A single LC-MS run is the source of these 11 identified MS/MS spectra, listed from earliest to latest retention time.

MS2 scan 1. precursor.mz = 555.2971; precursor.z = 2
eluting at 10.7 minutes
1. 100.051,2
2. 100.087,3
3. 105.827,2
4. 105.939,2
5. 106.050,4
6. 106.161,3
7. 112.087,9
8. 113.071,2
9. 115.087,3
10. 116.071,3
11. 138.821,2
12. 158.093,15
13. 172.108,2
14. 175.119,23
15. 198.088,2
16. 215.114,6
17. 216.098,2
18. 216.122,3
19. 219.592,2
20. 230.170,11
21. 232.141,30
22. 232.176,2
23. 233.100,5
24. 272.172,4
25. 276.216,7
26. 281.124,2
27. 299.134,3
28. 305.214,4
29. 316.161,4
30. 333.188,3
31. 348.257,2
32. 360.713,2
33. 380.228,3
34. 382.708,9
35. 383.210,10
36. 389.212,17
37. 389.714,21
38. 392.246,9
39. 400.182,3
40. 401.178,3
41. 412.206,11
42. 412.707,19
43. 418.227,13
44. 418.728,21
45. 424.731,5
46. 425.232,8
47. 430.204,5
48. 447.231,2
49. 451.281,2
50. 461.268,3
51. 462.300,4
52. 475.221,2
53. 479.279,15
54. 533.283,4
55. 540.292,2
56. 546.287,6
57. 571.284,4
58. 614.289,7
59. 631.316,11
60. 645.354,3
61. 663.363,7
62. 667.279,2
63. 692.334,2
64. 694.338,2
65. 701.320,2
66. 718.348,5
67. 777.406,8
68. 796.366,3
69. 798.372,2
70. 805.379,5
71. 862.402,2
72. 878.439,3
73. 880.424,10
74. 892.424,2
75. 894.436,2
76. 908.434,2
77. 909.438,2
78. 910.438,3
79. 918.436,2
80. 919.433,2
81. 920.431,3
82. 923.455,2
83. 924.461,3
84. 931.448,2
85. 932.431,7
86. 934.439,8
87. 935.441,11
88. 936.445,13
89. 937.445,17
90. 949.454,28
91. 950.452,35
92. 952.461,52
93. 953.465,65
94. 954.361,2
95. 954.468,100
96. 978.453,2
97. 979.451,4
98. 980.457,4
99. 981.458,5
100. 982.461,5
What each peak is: 175.12: y1+ +R, 232.14: y2+ +G, 333.19: y3+ +T, 447.23: y4+ +N, 631.32: y6+ +PS, 316.16: y6++, 718.35: y7+ +S, 392.25: b1+ +[TMTpro]-S, 479.28: b2+ +S, 663.36: b4+ +PS, 777.41: b5+ +N, 158.09: y1-NH3+, 215.11: y2-NH3+, 430.20: y4-NH3+, 614.29: y6-NH3+, 701.32: y7-NH3+, 461.27: b2-H2O+, 645.35: b4-H2O+, 451.28: a2+, 546.29: prec-H2O++, 281.12: internal PSN-H2O, 299.13: internal PSN, 400.18: internal PSNT, 112.09: R-NH3 immonium, 305.21: tag ion
Top candidate: [TMTpro]-SSPSNTGR, 0.99
Modified residues: a TMTpro tag on the N-terminus
Elemental formula: C38[13C]7H77N13[15N]2O17
Theoretical neutral mass: 1108.5797 Da
Precursor mass error: -0.1 ppm
Measured neutral mass: 1108.580 Da

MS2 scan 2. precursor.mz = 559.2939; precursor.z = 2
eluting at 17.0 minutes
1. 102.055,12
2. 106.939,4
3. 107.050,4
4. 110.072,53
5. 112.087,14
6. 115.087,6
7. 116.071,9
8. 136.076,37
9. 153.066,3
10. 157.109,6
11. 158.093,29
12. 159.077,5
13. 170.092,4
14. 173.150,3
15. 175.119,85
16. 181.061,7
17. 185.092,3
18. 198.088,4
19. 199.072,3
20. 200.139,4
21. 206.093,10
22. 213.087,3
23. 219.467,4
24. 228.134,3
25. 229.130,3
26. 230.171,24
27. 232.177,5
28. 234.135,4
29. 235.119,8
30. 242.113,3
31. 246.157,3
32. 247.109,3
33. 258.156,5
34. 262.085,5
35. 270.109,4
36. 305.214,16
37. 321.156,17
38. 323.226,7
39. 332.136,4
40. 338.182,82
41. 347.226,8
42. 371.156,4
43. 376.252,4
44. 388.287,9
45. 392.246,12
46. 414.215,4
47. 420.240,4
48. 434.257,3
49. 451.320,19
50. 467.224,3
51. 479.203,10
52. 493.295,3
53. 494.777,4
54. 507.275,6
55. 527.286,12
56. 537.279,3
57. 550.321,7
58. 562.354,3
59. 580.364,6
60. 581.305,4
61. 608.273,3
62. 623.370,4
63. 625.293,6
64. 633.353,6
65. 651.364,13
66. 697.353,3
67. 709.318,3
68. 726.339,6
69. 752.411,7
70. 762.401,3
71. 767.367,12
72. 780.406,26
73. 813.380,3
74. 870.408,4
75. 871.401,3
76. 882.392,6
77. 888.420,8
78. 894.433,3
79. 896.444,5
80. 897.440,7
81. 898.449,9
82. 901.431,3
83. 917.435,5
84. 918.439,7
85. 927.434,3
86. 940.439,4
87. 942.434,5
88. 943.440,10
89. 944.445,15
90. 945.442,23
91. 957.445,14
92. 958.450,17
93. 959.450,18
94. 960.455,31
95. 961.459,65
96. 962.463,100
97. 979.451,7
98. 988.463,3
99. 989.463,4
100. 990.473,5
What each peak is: 175.12: y1+ +R, 338.18: y2+ +Y, 467.22: y3+ +E, 625.29: y5+ +GT, 726.34: y6+ +T, 392.25: b1+ +[TMTpro]-S, 493.30: b2+ +T, 550.32: b3+ +G, 651.36: b4+ +T, 780.41: b5+ +E, 157.11: y1-H2O+, 158.09: y1-NH3+, 321.16: y2-NH3+, 608.27: y5-NH3+, 709.32: y6-NH3+, 633.35: b4-H2O+, 762.40: b5-H2O+, 623.37: a4+, 752.41: a5+, 102.06: E immonium, 112.09: R-NH3 immonium, 136.08: Y immonium, 305.21: tag ion
Top candidate: [TMTpro]-STGTEYR, 0.99
Modified residues: a TMTpro tag on the N-terminus
Elemental formula: C41[13C]7H77N11[15N]2O17
Theoretical neutral mass: 1116.5736 Da
Precursor mass error: -0.3 ppm
Measured neutral mass: 1116.573 Da

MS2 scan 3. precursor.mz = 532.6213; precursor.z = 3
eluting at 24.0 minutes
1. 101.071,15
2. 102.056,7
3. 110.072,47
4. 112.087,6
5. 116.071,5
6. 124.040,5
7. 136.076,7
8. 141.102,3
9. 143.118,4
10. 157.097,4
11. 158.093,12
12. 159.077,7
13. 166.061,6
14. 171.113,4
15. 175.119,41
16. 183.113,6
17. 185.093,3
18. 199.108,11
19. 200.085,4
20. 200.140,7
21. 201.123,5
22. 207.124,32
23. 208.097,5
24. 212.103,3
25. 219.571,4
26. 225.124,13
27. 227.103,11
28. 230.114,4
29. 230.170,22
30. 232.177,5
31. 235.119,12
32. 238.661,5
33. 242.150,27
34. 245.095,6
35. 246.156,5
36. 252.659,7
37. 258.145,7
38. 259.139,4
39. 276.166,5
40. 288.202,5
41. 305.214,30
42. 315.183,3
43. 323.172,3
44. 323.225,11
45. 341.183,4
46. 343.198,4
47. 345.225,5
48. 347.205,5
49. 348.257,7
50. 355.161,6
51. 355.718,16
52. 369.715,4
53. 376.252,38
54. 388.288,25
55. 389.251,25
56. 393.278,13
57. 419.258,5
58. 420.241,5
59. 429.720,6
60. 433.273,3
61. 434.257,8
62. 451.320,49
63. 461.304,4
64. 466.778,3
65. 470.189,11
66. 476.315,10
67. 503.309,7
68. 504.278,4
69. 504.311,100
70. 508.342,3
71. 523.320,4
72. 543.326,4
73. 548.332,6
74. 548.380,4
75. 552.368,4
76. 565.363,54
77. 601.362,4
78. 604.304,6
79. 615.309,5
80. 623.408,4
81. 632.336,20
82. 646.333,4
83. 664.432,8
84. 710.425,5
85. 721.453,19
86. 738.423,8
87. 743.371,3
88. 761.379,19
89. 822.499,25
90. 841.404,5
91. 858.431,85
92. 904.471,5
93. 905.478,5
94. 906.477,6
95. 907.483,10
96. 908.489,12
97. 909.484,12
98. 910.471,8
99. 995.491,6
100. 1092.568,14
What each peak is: 175.12: y1+ +R, 276.17: y2+ +T, 389.25: y3+ +L, 504.28: y4+ +D, 632.34: y5+ +Q, 761.38: y6+ +E, 858.43: y7+ +P, 429.72: y7++, 995.49: y8+ +H, 376.25: b1+ +[TMTpro]-A, 504.31: b2+ +Q, 601.36: b3+ +P, 738.42: b4+ +H, 369.72: b4++, 1092.57: b7+ +PEQ, 604.30: b8++ +D, 158.09: y1-NH3+, 259.14: y2-NH3+, 615.31: y5-NH3+, 743.37: y6-H2O+, 841.40: y7-NH3+, 348.26: a1+, 476.32: a2+, 710.43: a4+, 199.11: internal PE-CO, 207.12: internal PH-CO, 227.10: internal PE, 235.12: internal PH, 355.16: internal PEQ, 470.19: internal PEQD, 101.07: Q immonium, 102.06: E immonium, 110.07: H immonium, 112.09: R-NH3 immonium, 305.21: tag ion
Top candidate: [TMTpro]-AQPHPEQDLTR, 0.99
Modified residues: a TMTpro tag on the N-terminus
Elemental formula: C62[13C]7H111N19[15N]2O22
Theoretical neutral mass: 1594.8388 Da
Precursor mass error: +2.0 ppm
Measured neutral mass: 1594.842 Da

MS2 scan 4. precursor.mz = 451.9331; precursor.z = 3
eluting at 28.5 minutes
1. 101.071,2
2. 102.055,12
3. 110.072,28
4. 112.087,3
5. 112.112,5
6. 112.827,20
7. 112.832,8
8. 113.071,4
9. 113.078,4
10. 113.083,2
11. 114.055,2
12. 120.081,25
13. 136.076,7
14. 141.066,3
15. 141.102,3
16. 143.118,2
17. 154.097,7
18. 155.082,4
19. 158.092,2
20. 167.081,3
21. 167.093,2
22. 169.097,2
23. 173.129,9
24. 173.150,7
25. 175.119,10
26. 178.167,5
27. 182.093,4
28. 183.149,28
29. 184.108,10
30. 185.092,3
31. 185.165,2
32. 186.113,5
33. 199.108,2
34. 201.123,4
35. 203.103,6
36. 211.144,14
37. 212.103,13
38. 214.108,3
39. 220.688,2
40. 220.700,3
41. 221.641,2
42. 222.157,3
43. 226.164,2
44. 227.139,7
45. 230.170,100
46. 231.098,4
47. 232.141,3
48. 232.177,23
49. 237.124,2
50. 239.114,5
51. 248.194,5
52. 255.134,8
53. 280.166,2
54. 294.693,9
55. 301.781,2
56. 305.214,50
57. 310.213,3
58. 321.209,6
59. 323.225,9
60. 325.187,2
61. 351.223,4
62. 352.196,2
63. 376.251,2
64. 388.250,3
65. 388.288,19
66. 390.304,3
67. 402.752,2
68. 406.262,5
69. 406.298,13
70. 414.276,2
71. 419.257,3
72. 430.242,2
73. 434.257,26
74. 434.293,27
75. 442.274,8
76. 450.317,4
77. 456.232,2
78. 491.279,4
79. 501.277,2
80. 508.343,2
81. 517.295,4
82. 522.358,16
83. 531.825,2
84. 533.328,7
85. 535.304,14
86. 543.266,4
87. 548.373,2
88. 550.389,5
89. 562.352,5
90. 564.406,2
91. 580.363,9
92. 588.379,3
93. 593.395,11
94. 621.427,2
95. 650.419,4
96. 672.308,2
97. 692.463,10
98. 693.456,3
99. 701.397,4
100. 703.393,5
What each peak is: 226.16: y1++ +K[TMTpro], 522.36: y2+ +A, 434.26: b1+ +[TMTpro]-E, 535.30: b2+ +T, 703.39: b4+ +PA, 434.29: y1-NH3+, 517.30: b2-H2O+, 406.26: a1+, 102.06: E immonium, 305.21: tag ion
Top candidate: [TMTpro]-ETPAEAK[TMTpro], 0.90
Modified residues: a TMTpro tag on the N-terminus and a TMTpro tag on K7
Elemental formula: C47[13C]14H102N10[15N]4O19
Theoretical neutral mass: 1352.7797 Da
Precursor mass error: -1.6 ppm
Measured neutral mass: 1352.777 Da

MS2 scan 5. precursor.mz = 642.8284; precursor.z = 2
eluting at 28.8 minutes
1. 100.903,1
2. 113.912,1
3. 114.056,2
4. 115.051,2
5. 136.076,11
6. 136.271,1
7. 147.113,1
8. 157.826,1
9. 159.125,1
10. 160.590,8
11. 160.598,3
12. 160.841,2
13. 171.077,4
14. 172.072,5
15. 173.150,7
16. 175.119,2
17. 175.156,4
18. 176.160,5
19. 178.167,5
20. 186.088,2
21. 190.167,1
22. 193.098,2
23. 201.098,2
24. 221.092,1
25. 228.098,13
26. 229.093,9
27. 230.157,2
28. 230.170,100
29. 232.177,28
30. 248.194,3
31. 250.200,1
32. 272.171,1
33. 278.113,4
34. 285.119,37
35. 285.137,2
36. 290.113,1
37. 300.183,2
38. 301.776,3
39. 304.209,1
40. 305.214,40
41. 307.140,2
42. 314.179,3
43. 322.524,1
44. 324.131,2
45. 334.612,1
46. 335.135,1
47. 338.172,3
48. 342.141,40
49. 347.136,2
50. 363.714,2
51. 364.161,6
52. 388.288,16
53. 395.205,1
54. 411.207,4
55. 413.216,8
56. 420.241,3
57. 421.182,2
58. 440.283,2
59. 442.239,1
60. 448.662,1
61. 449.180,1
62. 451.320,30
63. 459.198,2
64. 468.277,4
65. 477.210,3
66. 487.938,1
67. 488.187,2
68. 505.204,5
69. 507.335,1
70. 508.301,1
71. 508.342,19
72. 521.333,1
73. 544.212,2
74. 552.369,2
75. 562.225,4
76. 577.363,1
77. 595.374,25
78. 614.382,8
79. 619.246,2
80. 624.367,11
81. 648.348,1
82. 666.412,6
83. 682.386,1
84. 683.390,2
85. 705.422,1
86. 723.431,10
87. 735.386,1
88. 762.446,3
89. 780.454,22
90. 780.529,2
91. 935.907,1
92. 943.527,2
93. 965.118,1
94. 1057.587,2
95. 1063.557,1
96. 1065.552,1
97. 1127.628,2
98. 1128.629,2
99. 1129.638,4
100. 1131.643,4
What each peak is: 451.32: y1+ +K[TMTpro], 508.34: y2+ +G, 595.37: y3+ +S, 666.41: y4+ +A, 723.43: y5+ +G, 780.45: y6+ +G, 114.06: b1+ +[Acetyl]-A, 171.08: b2+ +G, 228.10: b3+ +G, 285.12: b4+ +G, 342.14: b5+ +G, 505.20: b6+ +Y, 562.23: b7+ +G, 619.25: b8+ +G, 577.36: y3-H2O+, 705.42: y5-H2O+, 762.45: y6-H2O+, 324.13: b5-H2O+, 544.21: b7-H2O+, 477.21: a6+, 172.07: internal GGG, 186.09: internal GGA, 229.09: internal GGGG, 278.11: internal GGY, 335.14: internal GGGY, 136.08: Y immonium, 305.21: tag ion
Top candidate: [Acetyl]-AGGGGYGGASGK[TMTpro], 0.99
Modified residues: acetylation on the N-terminus and a TMTpro tag on K12
Elemental formula: C48[13C]7H86N14[15N]2O19
Theoretical neutral mass: 1283.6431 Da
Precursor mass error: -0.6 ppm
Measured neutral mass: 1283.642 Da

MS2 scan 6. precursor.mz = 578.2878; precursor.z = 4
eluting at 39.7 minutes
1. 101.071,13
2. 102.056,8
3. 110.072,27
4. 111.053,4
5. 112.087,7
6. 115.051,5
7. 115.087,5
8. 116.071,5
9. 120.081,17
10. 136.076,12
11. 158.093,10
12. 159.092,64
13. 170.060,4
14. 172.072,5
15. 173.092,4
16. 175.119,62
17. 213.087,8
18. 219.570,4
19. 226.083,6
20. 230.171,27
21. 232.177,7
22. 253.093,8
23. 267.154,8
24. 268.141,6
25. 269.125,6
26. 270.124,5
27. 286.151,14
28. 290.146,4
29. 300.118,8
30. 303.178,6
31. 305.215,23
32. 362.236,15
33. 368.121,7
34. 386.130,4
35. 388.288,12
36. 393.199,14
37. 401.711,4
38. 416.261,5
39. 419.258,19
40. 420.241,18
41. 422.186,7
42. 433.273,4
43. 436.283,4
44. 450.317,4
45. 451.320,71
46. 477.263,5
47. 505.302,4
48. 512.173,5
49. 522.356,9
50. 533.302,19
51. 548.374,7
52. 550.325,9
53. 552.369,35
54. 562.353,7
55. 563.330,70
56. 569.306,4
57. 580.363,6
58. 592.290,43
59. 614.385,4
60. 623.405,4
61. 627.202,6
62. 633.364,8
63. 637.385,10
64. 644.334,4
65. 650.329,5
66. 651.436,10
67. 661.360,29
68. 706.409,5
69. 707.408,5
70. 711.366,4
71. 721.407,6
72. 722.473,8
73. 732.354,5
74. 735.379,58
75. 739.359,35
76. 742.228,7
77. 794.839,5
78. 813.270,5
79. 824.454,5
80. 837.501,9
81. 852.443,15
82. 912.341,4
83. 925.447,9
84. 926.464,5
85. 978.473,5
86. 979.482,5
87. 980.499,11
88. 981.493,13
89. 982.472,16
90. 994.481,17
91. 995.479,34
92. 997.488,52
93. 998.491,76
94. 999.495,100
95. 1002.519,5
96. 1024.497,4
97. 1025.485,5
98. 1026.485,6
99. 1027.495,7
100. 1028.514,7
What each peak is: 451.32: y1+ +K[TMTpro], 552.37: y2+ +T, 651.44: y3+ +V, 722.47: y4+ +A, 837.50: y5+ +D, 732.35: y11++, 362.24: b1+ +[TMTpro]-G, 419.26: b2+ +G, 533.30: b3+ +N, 661.36: b4+ +Q, 794.84: b12++, 644.33: b4-NH3+, 505.30: a3+, 633.36: a4+, 368.12: internal DHD, 101.07: Q immonium, 110.07: H immonium, 159.09: W immonium, 305.22: tag ion
Top candidate: [TMTpro]-GGNQWDDGSDHDAVTK[TMTpro], 0.99
Modified residues: a TMTpro tag on the N-terminus and a TMTpro tag on K16
Elemental formula: C85[13C]14H150N24[15N]4O35
Theoretical neutral mass: 2309.1169 Da
Precursor mass error: +2.2 ppm
Measured neutral mass: 2309.122 Da

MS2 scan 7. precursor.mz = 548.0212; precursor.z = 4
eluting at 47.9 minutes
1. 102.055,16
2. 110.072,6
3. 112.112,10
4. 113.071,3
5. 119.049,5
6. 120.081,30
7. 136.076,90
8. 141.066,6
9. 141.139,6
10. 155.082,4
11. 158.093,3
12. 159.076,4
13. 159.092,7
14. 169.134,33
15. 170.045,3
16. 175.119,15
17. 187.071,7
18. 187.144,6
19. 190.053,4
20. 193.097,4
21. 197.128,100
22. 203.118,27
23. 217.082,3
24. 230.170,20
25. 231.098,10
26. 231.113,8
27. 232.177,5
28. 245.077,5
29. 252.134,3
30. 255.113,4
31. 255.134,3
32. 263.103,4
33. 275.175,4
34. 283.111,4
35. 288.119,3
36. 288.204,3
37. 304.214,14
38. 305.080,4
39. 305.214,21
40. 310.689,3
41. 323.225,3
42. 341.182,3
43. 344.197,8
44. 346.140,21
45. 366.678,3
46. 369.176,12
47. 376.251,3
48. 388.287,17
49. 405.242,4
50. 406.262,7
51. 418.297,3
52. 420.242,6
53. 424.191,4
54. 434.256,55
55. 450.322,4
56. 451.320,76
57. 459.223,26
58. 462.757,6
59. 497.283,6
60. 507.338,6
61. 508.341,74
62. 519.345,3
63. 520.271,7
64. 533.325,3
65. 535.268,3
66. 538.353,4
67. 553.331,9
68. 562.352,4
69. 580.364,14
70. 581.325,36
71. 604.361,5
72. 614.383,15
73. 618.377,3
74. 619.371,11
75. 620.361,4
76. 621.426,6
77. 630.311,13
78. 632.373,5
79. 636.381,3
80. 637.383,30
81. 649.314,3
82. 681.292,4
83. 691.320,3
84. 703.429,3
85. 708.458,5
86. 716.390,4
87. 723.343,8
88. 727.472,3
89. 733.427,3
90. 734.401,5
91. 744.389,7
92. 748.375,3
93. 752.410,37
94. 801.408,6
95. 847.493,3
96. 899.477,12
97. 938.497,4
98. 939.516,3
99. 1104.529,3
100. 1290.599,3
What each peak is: 175.12: y1+ +R, 304.21: y2++ +K[TMTpro], 405.24: y4++ +SD, 462.76: y5++ +D, 520.27: y6++ +D, 630.31: y8++ +GY, 723.34: y10++ +GE, 434.26: b1+ +[TMTpro]-E, 581.33: b2+ +F, 744.39: b3+ +Y, 801.41: b4+ +G, 158.09: y1-NH3+, 406.26: a1+, 553.33: a2+, 716.39: a3+, 102.06: E immonium, 120.08: F immonium, 136.08: Y immonium, 305.21: tag ion
Top candidate: [TMTpro]-EFYGEGYDDSDK[TMTpro]R, 0.99
Modified residues: a TMTpro tag on the N-terminus and a TMTpro tag on K12
Elemental formula: C84[13C]14H143N19[15N]4O33
Theoretical neutral mass: 2188.0570 Da
Precursor mass error: -0.6 ppm
Measured neutral mass: 2188.056 Da

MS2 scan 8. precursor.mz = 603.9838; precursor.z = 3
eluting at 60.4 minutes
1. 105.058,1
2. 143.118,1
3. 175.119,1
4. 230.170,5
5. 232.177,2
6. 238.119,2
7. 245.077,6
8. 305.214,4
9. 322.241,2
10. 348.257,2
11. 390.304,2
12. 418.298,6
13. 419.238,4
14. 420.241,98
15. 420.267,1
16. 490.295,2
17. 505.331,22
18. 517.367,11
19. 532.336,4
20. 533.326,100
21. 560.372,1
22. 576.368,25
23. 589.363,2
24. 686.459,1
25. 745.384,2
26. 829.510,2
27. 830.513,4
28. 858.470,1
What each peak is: 175.12: y1+ +R, 745.38: y6+, 858.47: y7+ +L, 490.30: b2+ +[TMTpro]-GQ, 589.36: b3+ +V, 305.21: tag ion
Top candidate: [TMTpro]-GQVM[Oxidation]DTLAEIQER, 0.90
Modified residues: a TMTpro tag on the N-terminus and oxidation on M4
Elemental formula: C69[13C]7H129N19[15N]2O27S
Theoretical neutral mass: 1808.9263 Da
Precursor mass error: +1.8 ppm
Measured neutral mass: 1808.930 Da

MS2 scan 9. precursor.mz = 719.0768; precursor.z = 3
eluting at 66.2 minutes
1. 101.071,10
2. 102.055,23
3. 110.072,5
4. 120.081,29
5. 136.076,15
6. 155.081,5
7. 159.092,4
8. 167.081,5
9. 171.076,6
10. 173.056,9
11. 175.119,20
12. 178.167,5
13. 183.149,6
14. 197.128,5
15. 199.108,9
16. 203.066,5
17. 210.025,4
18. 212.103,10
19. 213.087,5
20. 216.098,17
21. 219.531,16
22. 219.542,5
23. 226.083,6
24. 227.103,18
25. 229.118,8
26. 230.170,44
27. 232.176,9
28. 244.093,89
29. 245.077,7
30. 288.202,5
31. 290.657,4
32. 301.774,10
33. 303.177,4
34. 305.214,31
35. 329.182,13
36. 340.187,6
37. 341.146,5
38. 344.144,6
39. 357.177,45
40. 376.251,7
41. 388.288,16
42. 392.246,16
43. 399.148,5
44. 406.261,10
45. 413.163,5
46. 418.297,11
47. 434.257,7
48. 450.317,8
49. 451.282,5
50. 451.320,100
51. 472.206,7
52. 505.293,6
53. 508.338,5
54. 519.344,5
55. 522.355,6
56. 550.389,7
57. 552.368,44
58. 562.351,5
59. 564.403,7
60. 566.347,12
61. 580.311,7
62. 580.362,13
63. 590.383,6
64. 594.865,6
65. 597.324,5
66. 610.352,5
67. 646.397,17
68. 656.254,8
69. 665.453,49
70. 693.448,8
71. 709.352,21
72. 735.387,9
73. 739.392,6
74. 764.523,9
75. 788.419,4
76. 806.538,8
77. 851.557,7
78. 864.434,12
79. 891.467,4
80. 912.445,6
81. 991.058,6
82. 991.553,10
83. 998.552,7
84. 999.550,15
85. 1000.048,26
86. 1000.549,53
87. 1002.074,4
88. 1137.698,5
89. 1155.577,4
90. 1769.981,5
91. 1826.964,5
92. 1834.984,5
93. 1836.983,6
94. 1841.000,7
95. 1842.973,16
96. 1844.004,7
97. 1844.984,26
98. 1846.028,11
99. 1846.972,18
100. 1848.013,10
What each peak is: 451.32: y1+ +K[TMTpro], 580.36: y2+ +E, 693.45: y3+ +L, 806.54: y4+ +L, 646.40: y8++, 376.25: b1+ +[TMTpro]-A, 505.29: b2+ +E, 735.39: b4+ +TE, 864.43: b5+ +E, 788.42: b11++, 562.35: y2-H2O+, 102.06: E immonium, 305.21: tag ion
Top candidate: [TMTpro]-AETEEIRSELLEK[TMTpro], 0.90
Modified residues: a TMTpro tag on the N-terminus and a TMTpro tag on K13
Elemental formula: C81[13C]14H161N19[15N]4O32
Theoretical neutral mass: 2154.2029 Da
Precursor mass error: +2.6 ppm
Measured neutral mass: 2154.209 Da

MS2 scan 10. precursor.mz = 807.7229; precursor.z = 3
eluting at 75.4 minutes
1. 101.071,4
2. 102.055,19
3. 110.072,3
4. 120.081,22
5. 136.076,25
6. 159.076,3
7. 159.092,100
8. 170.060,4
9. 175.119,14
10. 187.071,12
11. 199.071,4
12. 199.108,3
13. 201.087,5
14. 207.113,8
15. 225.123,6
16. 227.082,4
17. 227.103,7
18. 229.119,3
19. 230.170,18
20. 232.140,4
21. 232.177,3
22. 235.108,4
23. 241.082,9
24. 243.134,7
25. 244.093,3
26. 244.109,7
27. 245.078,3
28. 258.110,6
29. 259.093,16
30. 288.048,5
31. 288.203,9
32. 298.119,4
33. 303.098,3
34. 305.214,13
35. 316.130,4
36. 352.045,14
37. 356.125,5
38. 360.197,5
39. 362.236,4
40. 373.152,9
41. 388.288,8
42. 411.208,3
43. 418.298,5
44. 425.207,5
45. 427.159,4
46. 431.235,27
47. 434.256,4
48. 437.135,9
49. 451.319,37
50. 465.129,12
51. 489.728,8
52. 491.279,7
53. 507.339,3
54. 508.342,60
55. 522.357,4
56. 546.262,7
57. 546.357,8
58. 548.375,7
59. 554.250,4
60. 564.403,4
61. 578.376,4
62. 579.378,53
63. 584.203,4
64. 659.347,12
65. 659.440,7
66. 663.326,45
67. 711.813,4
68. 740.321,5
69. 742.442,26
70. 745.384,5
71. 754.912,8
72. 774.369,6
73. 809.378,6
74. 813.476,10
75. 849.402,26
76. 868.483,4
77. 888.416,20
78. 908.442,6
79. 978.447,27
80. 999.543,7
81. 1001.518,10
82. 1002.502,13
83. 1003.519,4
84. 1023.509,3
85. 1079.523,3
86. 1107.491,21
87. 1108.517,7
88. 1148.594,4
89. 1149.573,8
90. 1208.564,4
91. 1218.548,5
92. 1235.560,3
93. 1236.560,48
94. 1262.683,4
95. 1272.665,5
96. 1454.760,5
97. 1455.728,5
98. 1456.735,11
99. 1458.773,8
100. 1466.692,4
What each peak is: 451.32: y1+ +K[TMTpro], 508.34: y2+ +G, 579.38: y3+ +A, 742.44: y4+ +Y, 813.48: y5+ +A, 999.54: y7+ +GE, 362.24: b1+ +[TMTpro]-G, 491.28: b2+ +E, 663.33: b4+ +GD, 849.40: b5+ +W, 978.45: b6+ +E, 1107.49: b7+ +E, 159.08: internal EG-CO, 187.07: internal EG, 201.09: internal EA, 207.11: internal AY-CO, 235.11: internal AY, 241.08: internal EE-H2O, 244.11: internal WG, 258.11: internal GEA, 259.09: internal EE, 298.12: internal WE-H2O, 316.13: internal WE, 373.15: internal EWG, 102.06: E immonium, 136.08: Y immonium, 159.09: W immonium, 305.21: tag ion
Top candidate: [TMTpro]-GEGDWEEEWGEAYAGK[TMTpro], 0.99
Modified residues: a TMTpro tag on the N-terminus and a TMTpro tag on K16
Elemental formula: C96[13C]14H155N21[15N]4O36
Theoretical neutral mass: 2420.1418 Da
Precursor mass error: +2.1 ppm
Measured neutral mass: 2420.147 Da

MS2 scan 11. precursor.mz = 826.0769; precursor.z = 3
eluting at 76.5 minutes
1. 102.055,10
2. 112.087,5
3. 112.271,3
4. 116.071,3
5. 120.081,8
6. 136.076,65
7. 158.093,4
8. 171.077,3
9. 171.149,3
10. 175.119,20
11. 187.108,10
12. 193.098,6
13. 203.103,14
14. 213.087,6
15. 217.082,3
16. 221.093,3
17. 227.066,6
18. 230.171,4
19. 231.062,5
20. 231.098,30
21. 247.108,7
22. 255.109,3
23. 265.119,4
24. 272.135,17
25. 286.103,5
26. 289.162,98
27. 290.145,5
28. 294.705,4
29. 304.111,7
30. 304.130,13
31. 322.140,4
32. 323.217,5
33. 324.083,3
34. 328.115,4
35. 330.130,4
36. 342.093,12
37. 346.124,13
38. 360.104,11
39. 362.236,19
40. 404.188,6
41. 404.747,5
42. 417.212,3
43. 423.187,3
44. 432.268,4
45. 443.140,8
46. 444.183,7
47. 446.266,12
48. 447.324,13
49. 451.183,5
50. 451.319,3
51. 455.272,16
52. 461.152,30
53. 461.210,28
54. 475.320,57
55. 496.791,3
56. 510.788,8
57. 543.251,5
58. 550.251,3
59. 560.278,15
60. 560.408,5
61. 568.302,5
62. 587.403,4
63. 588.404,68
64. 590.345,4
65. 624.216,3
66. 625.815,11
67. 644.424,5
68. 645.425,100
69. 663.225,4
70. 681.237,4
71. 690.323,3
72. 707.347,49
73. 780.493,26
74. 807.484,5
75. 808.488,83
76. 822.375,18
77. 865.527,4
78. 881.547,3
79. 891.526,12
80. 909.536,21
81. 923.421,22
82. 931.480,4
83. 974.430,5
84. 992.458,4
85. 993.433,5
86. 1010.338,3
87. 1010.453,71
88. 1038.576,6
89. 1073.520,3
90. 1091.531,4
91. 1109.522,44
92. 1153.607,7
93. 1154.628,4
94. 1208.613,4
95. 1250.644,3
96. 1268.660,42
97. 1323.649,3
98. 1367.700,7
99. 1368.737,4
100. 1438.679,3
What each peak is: 175.12: y1+ +R, 289.16: y2+ +N, 404.19: y3+ +D, 461.21: y4+ +G, 560.28: y5+ +V, 707.35: y6+ +F, 822.38: y7+ +D, 923.42: y8+ +T, 1010.45: y9+ +S, 1109.52: y10+ +V, 362.24: b1+ +[TMTpro]-G, 475.32: b2+ +I, 588.40: b3+ +L, 645.43: b4+ +G, 808.49: b5+ +Y, 909.54: b6+ +T, 1038.58: b7+ +E, 1153.61: b8+ +D, 1367.70: b10+ +DV, 158.09: y1-NH3+, 272.14: y2-NH3+, 444.18: y4-NH3+, 543.25: y5-NH3+, 690.32: y6-NH3+, 993.43: y9-NH3+, 891.53: b6-H2O+, 447.32: a2+, 560.41: a3+, 780.49: a5+, 881.55: a6+, 187.11: internal VS, 193.10: internal GY-CO, 203.10: internal TE-CO, 213.09: internal TE-H2O, 217.08: internal TD, 221.09: internal GY, 231.06: internal DD, 231.10: internal TE, 247.11: internal YT-H2O, 265.12: internal YT, 286.10: internal STD-H2O, 304.11: internal STD, 304.13: internal GYT-H2O, 322.14: internal GYT, 328.12: internal TED-H2O, 330.13: internal DDV, 342.09: internal EDD-H2O, 346.12: internal TED, 360.10: internal EDD, 451.18: internal GYTE, 461.15: internal TEDD, 102.06: E immonium, 112.09: R-NH3 immonium, 120.08: F immonium, 136.08: Y immonium
Top candidate: [TMTpro]-GILGYTEDDVVSTDFVGDNR, 0.99
Modified residues: a TMTpro tag on the N-terminus
Elemental formula: C101[13C]7H167N25[15N]2O39
Theoretical neutral mass: 2475.2090 Da
Precursor mass error: -0.1 ppm
Measured neutral mass: 2475.209 Da

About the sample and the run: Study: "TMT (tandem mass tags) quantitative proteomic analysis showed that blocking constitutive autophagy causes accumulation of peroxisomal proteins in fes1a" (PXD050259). Sample source (organism): Arabidopsis thaliana. Sample conditions: material: seedlings; medium: MS solid medium. The protease here was trypsin. Peptides were fragmented with HCD and the spectra were recorded on Q Exactive HF.